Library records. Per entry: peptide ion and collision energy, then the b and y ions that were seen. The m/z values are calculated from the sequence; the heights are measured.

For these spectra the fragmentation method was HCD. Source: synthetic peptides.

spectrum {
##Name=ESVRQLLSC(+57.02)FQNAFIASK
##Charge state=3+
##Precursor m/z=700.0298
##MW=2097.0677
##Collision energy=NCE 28
MZ,Relative intensity,Ion
147.113,101,y1
217.082,13,b2
234.145,283,y2
300.659,13,b5^2
305.182,629,y3
357.201,185,b6^2
413.743,134,b7^2
418.266,316,y4
439.740,75,y8^2
457.259,129,b8^2
472.251,55,b4
513.274,144,y9^2
537.274,132,b9^2
565.334,391,y5
593.290,179,y10^2
600.310,122,b5
610.808,50,b10^2
636.372,369,y6
636.806,81,y11^2
674.838,79,b11^2
713.394,582,b6
731.859,69,b12^2
750.414,999,y7
767.378,331,b13^2
826.478,760,b7
840.912,40,b14^2
878.473,702,y8
891.970,60,y15^2
897.454,18,b15^2
913.510,382,b8
941.504,63,y16^2
1025.542,541,y9
1073.541,337,b9
1185.572,181,y10
1220.609,137,b10
1272.604,302,y11
}

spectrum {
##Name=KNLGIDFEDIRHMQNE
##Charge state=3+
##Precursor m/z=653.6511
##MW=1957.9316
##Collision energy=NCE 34
MZ,Relative intensity,Ion
148.060,999,y1
243.145,352,b2
262.103,392,y2
356.229,283,b3
390.162,113,y3
464.227,110,y7^2
526.335,219,b5
641.362,422,b6
651.346,207,b11^2
717.309,128,y11^2
719.875,410,b12^2
785.396,453,b13^2
802.362,309,y13^2
814.362,197,y6
849.425,187,b14^2
858.904,209,y14^2
927.447,435,y7
1032.500,223,b9
1042.474,322,y8
1171.516,177,y9
1433.611,145,y11
}

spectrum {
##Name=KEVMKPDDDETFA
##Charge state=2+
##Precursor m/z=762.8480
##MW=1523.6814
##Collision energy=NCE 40
MZ,Relative intensity,Ion
237.123,999,y2
258.145,468,b2
338.171,38,y3
357.213,602,b3
414.718,80,b7^2
472.231,100,b8^2
488.254,558,b4
529.745,91,b9^2
616.349,473,b5
828.428,78,b7
909.347,54,y8
943.455,77,b8
1058.482,52,b9
1187.525,47,b10
}

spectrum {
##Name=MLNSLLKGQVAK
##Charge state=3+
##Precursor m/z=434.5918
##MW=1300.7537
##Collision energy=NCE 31
MZ,Relative intensity,Ion
147.113,553,y1
159.113,95,y3^2
218.150,285,y2
245.132,238,b2
315.700,75,y6^2
317.218,91,y3
372.242,146,y7^2
428.784,118,y8^2
429.249,45,b8^2
445.277,38,y4
446.207,27,b4
472.300,487,y9^2
493.279,40,b9^2
502.298,706,y5
529.322,999,y10^2
542.813,20,b10^2
559.291,347,b5
585.864,722,y11^2
630.393,611,y6
743.477,582,y7
856.561,177,y8
943.594,181,y9
985.550,18,b9
1057.636,24,y10
}

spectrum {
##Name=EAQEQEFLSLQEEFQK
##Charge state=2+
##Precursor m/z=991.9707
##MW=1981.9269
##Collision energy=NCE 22
MZ,Relative intensity,Ion
147.113,89,y1
201.087,9,b2
275.171,106,y2
329.146,107,b3
422.240,207,y3
458.188,123,b4
551.282,148,y4
586.247,133,b5
680.325,216,y5
699.351,6,y11^2
715.289,207,b6
763.380,28,y12^2
808.384,362,y6
827.902,41,y13^2
862.358,184,b7
891.931,179,y14^2
921.468,273,y7
927.449,16,y15^2
975.442,351,b8
1008.500,999,y8
1062.474,92,b9
1121.584,382,y9
1175.558,48,b10
1268.652,384,y10
1303.616,58,b11
1397.695,274,y11
1432.659,46,b12
1525.753,158,y12
1561.702,55,b13
1654.796,98,y13
1708.770,19,b14
1836.829,22,b15
}

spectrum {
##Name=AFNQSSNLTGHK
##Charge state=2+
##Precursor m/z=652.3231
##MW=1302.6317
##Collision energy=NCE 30
MZ,Relative intensity,Ion
147.113,66,y1
219.113,326,b2
284.172,84,y2
333.156,156,b3
341.193,184,y3
442.241,210,y4
461.214,67,b4
486.249,41,y9^2
543.270,453,y10^2
548.246,42,b5
555.325,98,y5
616.805,144,y11^2
669.368,134,y6
749.321,8,b7
756.400,425,y7
843.432,999,y8
862.405,27,b8
963.453,23,b9
971.490,276,y9
1020.474,11,b10
1085.533,386,y10
1157.533,11,b11
1232.602,7,y11
}

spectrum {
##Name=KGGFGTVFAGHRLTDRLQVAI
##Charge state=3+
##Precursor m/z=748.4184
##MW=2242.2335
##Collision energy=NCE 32
MZ,Relative intensity,Ion
132.102,32,y1
186.124,96,b2
203.139,33,y2
243.145,18,b3
390.214,43,b4
548.283,22,b6
592.859,19,y10^2
647.351,20,b7
661.389,33,y11^2
689.899,39,y12^2
699.451,198,y6
725.418,67,y13^2
772.902,67,b15^2
798.952,186,y14^2
848.486,121,y15^2
865.457,19,b9
899.010,162,y16^2
927.521,368,y17^2
1001.055,143,y18^2
1021.058,47,b19^2
1028.610,38,y9
1029.566,321,y19^2
1058.077,999,y20^2
}

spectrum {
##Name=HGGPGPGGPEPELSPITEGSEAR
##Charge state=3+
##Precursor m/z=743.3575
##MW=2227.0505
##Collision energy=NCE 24
MZ,Relative intensity,Ion
175.119,17,y1
195.088,19,b2
246.156,48,y2
252.109,24,b3
280.632,12,b7^2
309.143,29,b8^2
349.162,4,b4
357.670,31,b9^2
375.175,18,y7^2
375.199,18,y3
406.183,64,b5
422.191,59,b10^2
431.717,10,y8^2
462.231,33,y4
470.717,47,b11^2
480.243,994,y9^2
503.236,11,b6
519.252,214,y5
523.759,276,y10^2
535.239,267,b12^2
560.258,75,b7
580.301,23,y11^2
591.781,380,b13^2
617.279,229,b8
635.297,450,b14^2
644.823,3,y12^2
648.295,154,y6
683.823,96,b15^2
693.349,514,y13^2
714.332,18,b9
740.365,42,b16^2
749.342,403,y7
790.889,32,b17^2
806.397,30,y15^2
834.907,17,y16^2
843.374,723,b10
855.410,9,b18^2
862.427,97,y8
863.418,37,y17^2
883.921,8,b19^2
911.945,17,y18^2
927.437,3,b20^2
959.479,999,y9
988.982,8,y20^2
991.958,3,b21^2
1017.492,4,y21^2
1027.477,3,b22^2
1046.511,385,y10
1069.470,261,b12
1159.595,90,y11
1182.554,156,b13
1269.586,302,b14
1288.638,20,y12
1385.691,101,y13
1479.723,9,b16
}

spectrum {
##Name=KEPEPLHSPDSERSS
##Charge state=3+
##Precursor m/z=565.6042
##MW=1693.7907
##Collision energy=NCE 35
MZ,Relative intensity,Ion
106.050,17,y1
193.082,13,y2
258.145,129,b2
291.150,7,b5^2
349.183,29,y3
355.198,9,b3
389.172,182,y7^2
416.222,190,b7^2
432.688,73,y8^2
459.738,168,b8^2
478.226,15,y4
484.240,48,b4
501.218,226,y9^2
557.760,17,y10^2
565.258,101,y5
565.777,21,b10^2
581.293,12,b5
606.286,672,y11^2
670.807,52,y12^2
680.285,58,y6
694.377,135,b6
719.334,999,y13^2
777.337,538,y7
783.855,60,y14^2
831.436,20,b7
864.369,312,y8
918.468,18,b8
1001.428,95,y9
1114.512,14,y10
1211.565,49,y11
}

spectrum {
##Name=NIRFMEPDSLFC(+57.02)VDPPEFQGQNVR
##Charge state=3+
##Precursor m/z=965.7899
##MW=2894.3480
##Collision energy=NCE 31
MZ,Relative intensity,Ion
175.119,59,y1
228.134,16,b2
274.187,14,y2
384.235,35,b3
388.230,36,y3
502.237,22,b8^2
516.289,18,y4
531.304,21,b4
537.770,151,y9^2
545.753,74,b9^2
573.310,135,y5
586.296,999,y10^2
602.295,40,b10^2
643.810,27,y11^2
662.344,61,b5
675.829,42,b11^2
701.369,86,y6
755.844,34,b12^2
791.387,251,b6
848.437,110,y7
977.480,55,y8
1003.467,114,b8
1004.465,45,y17^2
1074.533,232,y9
1090.499,113,b9
1171.585,915,y10
1203.583,172,b10
1286.612,167,y11
1350.651,129,b11
1385.681,49,y12
1545.711,27,y13
1609.750,39,b13
1724.777,165,b14
}

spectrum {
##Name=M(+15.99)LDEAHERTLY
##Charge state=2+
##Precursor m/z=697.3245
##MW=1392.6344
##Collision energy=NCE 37
MZ,Relative intensity,Ion
182.081,172,y1
261.127,408,b2
295.165,36,y2
376.154,305,b3
396.213,50,y3
409.711,279,y6^2
445.230,80,y7^2
499.722,102,b8^2
505.196,74,b4
509.751,80,y8^2
550.245,55,b9^2
552.314,512,y4
567.265,102,y9^2
576.233,44,b5
623.807,53,y10^2
681.357,680,y5
713.292,28,b6
818.416,999,y6
889.453,817,y7
1018.495,615,y8
1099.484,17,b9
1133.522,918,y9
1246.606,118,y10
}

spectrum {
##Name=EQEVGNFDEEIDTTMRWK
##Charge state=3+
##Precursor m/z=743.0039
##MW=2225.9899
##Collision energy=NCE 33
MZ,Relative intensity,Ion
147.113,317,y1
258.108,387,b2
333.192,94,y2
387.151,177,b3
489.293,178,y3
525.774,63,y8^2
590.295,67,y9^2
620.334,195,y4
654.816,270,y10^2
712.330,282,y11^2
721.381,345,y5
785.864,350,y12^2
822.429,699,y6
842.885,160,y13^2
871.396,957,y14^2
920.930,258,y15^2
937.456,999,y7
985.452,187,y16^2
1050.540,569,y8
1179.583,268,y9
1308.625,230,y10
1423.652,275,y11
}

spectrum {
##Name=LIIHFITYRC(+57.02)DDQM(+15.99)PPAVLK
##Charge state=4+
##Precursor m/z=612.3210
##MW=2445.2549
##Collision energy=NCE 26
MZ,Relative intensity,Ion
147.113,43,y1
227.175,80,b2
260.197,35,y2
312.708,217,y6^2
359.265,10,y3
369.239,9,b6^2
386.225,78,y7^2
430.302,12,y4
450.255,16,y8^2
477.318,25,b4
516.594,36,b12^3
527.355,144,y5
559.280,79,b13^3
570.604,8,y14^3
608.292,369,b14^3
608.299,369,y15^3
624.408,999,y6
703.008,16,y17^3
716.874,25,b11^2
729.696,12,b18^3
740.703,77,y18^3
771.443,65,y7
774.387,244,b12^2
778.398,19,y19^3
804.879,24,y13^2
838.417,469,b13^2
855.403,26,y14^2
911.934,114,b14^2
911.945,114,y15^2
}

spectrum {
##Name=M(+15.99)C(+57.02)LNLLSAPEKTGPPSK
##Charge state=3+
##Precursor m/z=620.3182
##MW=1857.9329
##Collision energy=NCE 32
MZ,Relative intensity,Ion
147.113,197,y1
234.145,40,y2
308.073,411,b2
331.198,104,y3
357.711,22,y7^2
421.157,190,b3
422.232,22,y8^2
428.250,299,y4
470.759,948,y9^2
485.272,228,y5
506.277,191,y10^2
535.200,207,b4
549.793,230,y11^2
586.320,287,y6
606.335,354,y12^2
648.284,433,b5
662.877,150,y13^2
714.414,216,y7
716.352,21,b13^2
719.899,298,y14^2
761.368,38,b6
776.441,292,y15^2
843.457,160,y8
848.400,39,b7
856.456,106,y16^2
940.510,999,y9
1011.547,190,y10
1098.579,424,y11
1211.663,109,y12
}